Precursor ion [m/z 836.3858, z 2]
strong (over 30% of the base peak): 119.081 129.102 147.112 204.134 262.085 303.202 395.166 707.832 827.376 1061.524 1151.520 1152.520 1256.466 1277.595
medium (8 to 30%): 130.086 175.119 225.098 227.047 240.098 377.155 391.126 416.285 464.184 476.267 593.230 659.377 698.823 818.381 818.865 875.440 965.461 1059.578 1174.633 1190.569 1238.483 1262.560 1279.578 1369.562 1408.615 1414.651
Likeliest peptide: EQHSEWTDNEIVGK, 99%
Monoisotopic mass: 1670.7536 Da; Mass error: +2.0 ppm; Share of listed intensity explained: 63%; Measured neutral mass: 1670.757 Da; Order taken from the database: E1-Q2, T7-D8, N9-E10
Peak labels: 204.134 -> y2; 129.102 -> y1-H2O; 707.832 -> y12++; 303.202 -> y3; 827.376 -> p-H2O++; 1277.595 -> y11; 147.112 -> y1; 395.166 -> b3; 1061.524 -> y9; 875.440 -> y8; 1190.569 -> y10; 416.285 -> y4; 130.086 -> y1-NH3; 377.155 -> b3-H2O; 593.230 -> b5-H2O; 698.823 -> y12-H2O++; 464.184 -> b4-H2O; 1369.562 -> b11; 659.377 -> y6; 1414.651 -> y12; 225.098 -> int HS; 240.098 -> b2-H2O
Probably mixed in: TC(cam)EQGEDTC(cam)LSEIK, charge 2, m/z 835.35; its peaks: 262.085 -> b2; 391.126 -> b3; 476.267 -> y4; 965.461 -> y8; 1151.520 -> y10; 1279.578 -> y11; 1408.615 -> y12

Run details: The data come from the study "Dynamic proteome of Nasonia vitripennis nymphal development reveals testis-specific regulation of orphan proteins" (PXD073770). Sample from Nasonia vitripennis. Proteolysis: trypsin. Instrument | Q Exactive HF.